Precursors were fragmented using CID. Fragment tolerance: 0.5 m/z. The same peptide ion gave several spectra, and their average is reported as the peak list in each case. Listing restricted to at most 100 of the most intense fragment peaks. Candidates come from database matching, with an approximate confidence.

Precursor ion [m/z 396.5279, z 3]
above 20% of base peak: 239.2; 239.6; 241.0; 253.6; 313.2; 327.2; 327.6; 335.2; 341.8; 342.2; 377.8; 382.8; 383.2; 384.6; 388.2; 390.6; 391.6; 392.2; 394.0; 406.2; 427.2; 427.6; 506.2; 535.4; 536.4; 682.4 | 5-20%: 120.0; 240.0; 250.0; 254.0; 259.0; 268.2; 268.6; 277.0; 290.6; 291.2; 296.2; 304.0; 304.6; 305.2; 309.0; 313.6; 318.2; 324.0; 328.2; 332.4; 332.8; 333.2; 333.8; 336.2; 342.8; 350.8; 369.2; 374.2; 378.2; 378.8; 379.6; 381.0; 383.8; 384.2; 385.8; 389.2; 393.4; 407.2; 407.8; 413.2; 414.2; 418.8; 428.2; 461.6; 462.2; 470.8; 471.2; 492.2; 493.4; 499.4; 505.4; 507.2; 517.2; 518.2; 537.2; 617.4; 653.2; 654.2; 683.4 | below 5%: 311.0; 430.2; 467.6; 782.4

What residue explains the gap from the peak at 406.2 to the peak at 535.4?
The spacing of 129.2 matches glutamate (E), whose residue mass is 129.0.

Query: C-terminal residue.
K, that is, lysine.

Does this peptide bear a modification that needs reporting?
No, there is none to report.

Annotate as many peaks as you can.
120.0 immonium F | 253.6 b5(2+) | 268.2 y5(2+) | 327.2 b6(2+) | 335.2 y3 | 341.8 y6(2+) | 388.2 y4-H2O | 390.6 precursor-H2O(3+) | 406.2 y4 | 427.2 b8(2+) | 470.8 b9(2+) | 506.2 b5 | 507.2 b5 iso1 | 535.4 y5 | 536.4 y5 iso1 | 682.4 y6 | 683.4 y6 iso1 | 782.4 b7

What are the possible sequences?
DHGPVFEASTK (99%)

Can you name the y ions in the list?
y3, y4, y5 and y6.

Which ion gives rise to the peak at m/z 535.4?
The ion y5 gives the peak at m/z 535.4; it corresponds to the last 5 residues (EASTK), charge 1+.